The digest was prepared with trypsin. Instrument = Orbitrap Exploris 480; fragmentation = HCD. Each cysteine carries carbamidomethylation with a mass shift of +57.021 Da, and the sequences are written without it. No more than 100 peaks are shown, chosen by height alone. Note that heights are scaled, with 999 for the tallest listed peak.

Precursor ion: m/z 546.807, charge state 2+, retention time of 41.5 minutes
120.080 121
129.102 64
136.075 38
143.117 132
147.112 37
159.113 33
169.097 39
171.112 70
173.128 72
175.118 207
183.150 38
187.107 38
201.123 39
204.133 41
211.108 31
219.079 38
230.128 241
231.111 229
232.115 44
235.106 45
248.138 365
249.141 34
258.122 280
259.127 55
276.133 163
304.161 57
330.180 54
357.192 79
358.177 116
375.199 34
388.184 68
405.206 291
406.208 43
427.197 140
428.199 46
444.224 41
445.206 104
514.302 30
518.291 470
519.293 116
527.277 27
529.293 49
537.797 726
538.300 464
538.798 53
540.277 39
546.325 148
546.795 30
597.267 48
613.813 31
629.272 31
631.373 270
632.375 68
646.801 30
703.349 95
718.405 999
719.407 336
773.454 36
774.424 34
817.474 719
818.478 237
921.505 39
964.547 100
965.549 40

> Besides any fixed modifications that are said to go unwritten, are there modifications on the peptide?
No reportable modification.

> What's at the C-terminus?
R = arginine.

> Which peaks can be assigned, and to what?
[(175.118, "y1"), (304.161, "y2"), (405.206, "y3"), (518.291, "y4"), (631.373, "y5"), (718.405, "y6"), (817.474, "y7"), (964.547, "y8"), (276.133, "b2"), (375.199, "b3"), (388.184, "y3-NH3"), (258.122, "b2-H2O"), (357.192, "b3-H2O"), (358.177, "b3-NH3"), (444.224, "b4-H2O"), (445.206, "b4-NH3"), (248.138, "a2"), (537.797, "precursor-H2O++"), (159.113, "internal VS-CO"), (169.097, "internal VS-H2O"), (173.128, "internal SL-CO"), (187.107, "internal VS"), (201.123, "internal SL"), (120.080, "F immonium"), (249.141, "a2 M+1"), (259.127, "b2-H2O M+1"), (406.208, "y3 M+1"), (519.293, "y4 M+1"), (538.300, "precursor-H2O++ M+1"), (538.798, "precursor-H2O++ M+2"), (632.375, "y5 M+1"), (719.407, "y6 M+1"), (818.478, "y7 M+1"), (965.549, "y8 M+1")]

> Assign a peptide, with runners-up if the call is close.
QFVSLITER
Certainty: very high, 99%
Alternatives: none found

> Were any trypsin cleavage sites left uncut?
Missed sites: 0.